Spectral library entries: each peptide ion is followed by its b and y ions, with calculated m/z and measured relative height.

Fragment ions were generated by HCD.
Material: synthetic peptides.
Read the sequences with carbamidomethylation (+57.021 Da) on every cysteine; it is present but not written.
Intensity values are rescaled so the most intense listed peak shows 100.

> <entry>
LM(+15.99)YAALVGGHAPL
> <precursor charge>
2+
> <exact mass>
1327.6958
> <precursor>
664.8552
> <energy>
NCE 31
M/Z;RA (%);Annotation
132.102;3.0;y_1
229.155;65.0;y_2
261.127;100.0;b_2
300.192;11.0;y_3
424.190;35.0;b_3
437.251;7.0;y_4
494.272;6.0;y_5
495.227;13.0;b_4
515.263;6.0;b_10^2
550.781;5.0;b_11^2
551.294;29.0;y_6
566.264;15.0;b_5
608.313;4.0;y_12^2
650.362;22.0;y_7
679.348;7.0;b_6
763.446;17.0;y_8
778.417;3.0;b_7
834.483;21.0;y_9
905.520;17.0;y_10
1029.519;3.0;b_10
1068.584;35.0;y_11
1100.556;6.0;b_11
1215.619;1.0;y_12
$$$$

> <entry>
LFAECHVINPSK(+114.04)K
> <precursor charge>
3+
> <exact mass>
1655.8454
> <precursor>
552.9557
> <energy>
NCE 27
M/Z;RA (%);Annotation
147.113;3.0;y_1
261.160;20.0;b_2
287.171;4.0;y_4^2
332.197;2.0;b_3
379.668;2.0;b_6^2
389.251;2.0;y_2
429.202;1.0;b_7^2
476.283;2.0;y_3
518.799;5.0;y_8^2
573.336;16.0;y_4
598.814;7.0;y_9^2
663.335;9.0;y_10^2
687.378;13.0;y_5
698.854;100.0;y_11^2
758.329;3.0;b_6
772.388;43.0;y_12^2
800.462;14.0;y_6
857.397;3.0;b_7
899.531;4.0;y_7
1036.590;2.0;y_8
$$$$

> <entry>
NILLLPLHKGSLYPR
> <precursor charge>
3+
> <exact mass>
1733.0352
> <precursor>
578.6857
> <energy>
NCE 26
M/Z;RA (%);Annotation
175.119;2.0;y_1
228.134;37.0;b_2
272.172;2.0;y_2
341.218;29.0;b_3
410.737;3.0;y_7^2
454.302;9.0;b_4
479.267;8.0;y_8^2
535.809;3.0;y_9^2
550.353;2.0;b_10^2
584.335;82.0;y_10^2
640.877;57.0;y_11^2
692.373;9.0;y_6
697.419;96.0;y_12^2
753.961;100.0;y_13^2
820.468;4.0;y_7
957.526;4.0;y_8
1167.663;4.0;y_10
$$$$

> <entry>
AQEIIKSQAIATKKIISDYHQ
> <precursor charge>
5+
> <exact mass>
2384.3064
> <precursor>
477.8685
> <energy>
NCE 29
M/Z;RA (%);Annotation
147.076;40.0;y_1
200.103;52.0;b_2
284.135;27.0;y_2
325.132;4.0;y_5^2
329.146;16.0;b_3
381.674;4.0;y_6^2
385.724;3.0;b_7^2
411.559;4.0;y_10^3
435.238;10.0;y_11^3
442.230;10.0;b_4
447.199;46.0;y_3
449.753;6.0;b_8^2
472.933;7.0;y_12^3
496.612;3.0;y_13^3
502.264;16.0;y_8^2
539.298;7.0;y_14^3
562.226;13.0;y_4
566.311;19.0;y_9^2
568.309;14.0;y_15^3
611.007;48.0;y_16^3
616.835;30.0;y_10^2
648.702;32.0;y_17^3
649.258;58.0;y_5
652.354;100.0;y_11^2
686.397;14.0;y_18^3
708.896;25.0;y_12^2
744.414;24.0;y_13^2
762.342;30.0;y_6
770.441;12.0;b_7
851.960;19.0;y_15^2
875.426;17.0;y_7
1003.521;15.0;y_8
$$$$

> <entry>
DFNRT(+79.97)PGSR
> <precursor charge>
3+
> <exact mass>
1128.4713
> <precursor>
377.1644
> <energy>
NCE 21
M/Z;RA (%);Annotation
175.119;2.0;y_1
208.616;18.0;y_4^2
262.151;5.0;y_2
263.103;15.0;b_2
267.127;3.0;b_4^2
319.172;16.0;y_3
357.634;2.0;b_5^2
377.174;8.0;y_6^2
416.225;36.0;y_4
434.195;100.0;y_7^2
507.729;6.0;y_8^2
533.247;2.0;b_4
714.261;3.0;b_5
$$$$

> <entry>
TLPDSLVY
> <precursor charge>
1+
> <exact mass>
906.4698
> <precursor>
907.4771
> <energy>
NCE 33
M/Z;RA (%);Annotation
215.139;43.2;b_2
281.150;29.7;y_2
514.251;67.6;b_5
627.335;39.2;b_6
693.345;100.0;y_6
726.403;17.6;b_7
$$$$

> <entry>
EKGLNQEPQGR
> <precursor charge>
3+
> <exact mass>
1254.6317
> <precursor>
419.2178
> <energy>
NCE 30
M/Z;RA (%);Annotation
175.119;8.0;y_1
229.130;31.0;y_4^2
232.140;12.0;y_2
258.145;2.0;b_2
271.650;1.0;b_5^2
315.166;2.0;b_3
360.199;17.0;y_3
457.252;100.0;y_4
542.293;6.0;b_5
586.294;13.0;y_5
670.352;7.0;b_6
714.353;2.0;y_6
799.394;2.0;b_7
$$$$

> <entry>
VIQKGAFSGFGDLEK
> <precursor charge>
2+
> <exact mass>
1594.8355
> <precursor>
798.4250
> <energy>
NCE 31
M/Z;RA (%);Annotation
147.113;17.0;y_1
213.160;26.0;b_2
276.155;10.0;y_2
341.218;25.0;b_3
389.239;18.0;y_3
469.313;3.0;b_4
504.266;6.0;y_4
526.335;7.0;b_5
561.288;16.0;y_5
597.372;9.0;b_6
604.309;3.0;b_12^2
628.320;34.0;y_12^2
692.349;24.0;y_13^2
708.356;6.0;y_6
744.440;5.0;b_7
748.891;12.0;y_14^2
765.378;19.0;y_7
831.472;2.0;b_8
852.410;31.0;y_8
888.494;2.0;b_9
999.478;29.0;y_9
1035.562;2.0;b_10
1070.515;18.0;y_10
1127.537;100.0;y_11
1207.611;10.0;b_12
1255.632;39.0;y_12
1320.695;3.0;b_13
1383.690;10.0;y_13
1449.737;3.0;b_14
$$$$

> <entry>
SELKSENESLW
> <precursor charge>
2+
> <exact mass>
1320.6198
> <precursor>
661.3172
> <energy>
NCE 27
M/Z;RA (%);Annotation
205.097;100.0;y_1
217.082;22.0;b_2
318.181;30.0;y_2
330.166;10.0;b_3
405.213;2.0;y_3
458.261;3.0;b_4
459.214;10.0;b_8^2
502.730;11.0;b_9^2
545.293;6.0;b_5
674.336;7.0;b_6
788.378;24.0;b_7
917.421;15.0;b_8
992.468;7.0;y_8
1004.453;45.0;b_9
1105.552;9.0;y_9
1117.537;72.0;b_10
$$$$